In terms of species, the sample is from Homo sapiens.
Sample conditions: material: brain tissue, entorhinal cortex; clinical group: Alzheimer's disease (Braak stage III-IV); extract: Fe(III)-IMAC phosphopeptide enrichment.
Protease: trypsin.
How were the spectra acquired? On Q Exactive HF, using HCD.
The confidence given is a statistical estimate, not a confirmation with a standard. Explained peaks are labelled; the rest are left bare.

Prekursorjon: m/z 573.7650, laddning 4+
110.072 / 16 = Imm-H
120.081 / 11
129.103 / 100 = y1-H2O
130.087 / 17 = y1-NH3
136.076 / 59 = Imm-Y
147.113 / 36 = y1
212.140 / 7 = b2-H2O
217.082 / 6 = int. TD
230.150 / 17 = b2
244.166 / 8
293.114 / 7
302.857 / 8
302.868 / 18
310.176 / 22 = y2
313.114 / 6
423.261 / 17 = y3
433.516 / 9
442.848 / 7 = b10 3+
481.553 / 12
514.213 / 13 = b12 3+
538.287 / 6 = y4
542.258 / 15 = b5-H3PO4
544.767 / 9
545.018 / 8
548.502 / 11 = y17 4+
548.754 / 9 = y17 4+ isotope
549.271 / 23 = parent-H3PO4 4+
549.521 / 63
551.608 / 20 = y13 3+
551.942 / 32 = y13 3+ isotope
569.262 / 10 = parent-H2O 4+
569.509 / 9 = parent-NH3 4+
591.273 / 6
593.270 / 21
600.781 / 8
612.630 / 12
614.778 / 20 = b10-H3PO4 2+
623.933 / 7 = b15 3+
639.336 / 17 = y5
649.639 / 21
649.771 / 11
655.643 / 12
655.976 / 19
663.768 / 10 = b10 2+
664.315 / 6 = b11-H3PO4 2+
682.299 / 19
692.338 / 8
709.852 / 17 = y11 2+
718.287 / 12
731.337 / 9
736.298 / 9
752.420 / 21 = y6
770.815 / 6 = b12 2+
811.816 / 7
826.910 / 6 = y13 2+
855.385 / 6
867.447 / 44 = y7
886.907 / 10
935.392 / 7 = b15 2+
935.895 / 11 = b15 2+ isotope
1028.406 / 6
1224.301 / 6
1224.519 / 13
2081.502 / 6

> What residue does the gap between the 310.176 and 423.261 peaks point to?
It works out to 113.085, which fits leucine or isoleucine (L/I) (residue mass 113.084).

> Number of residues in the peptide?
18 residues long.

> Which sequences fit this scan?
- TKENS[Phospho]PHWEHVDLTDIYK (0.95)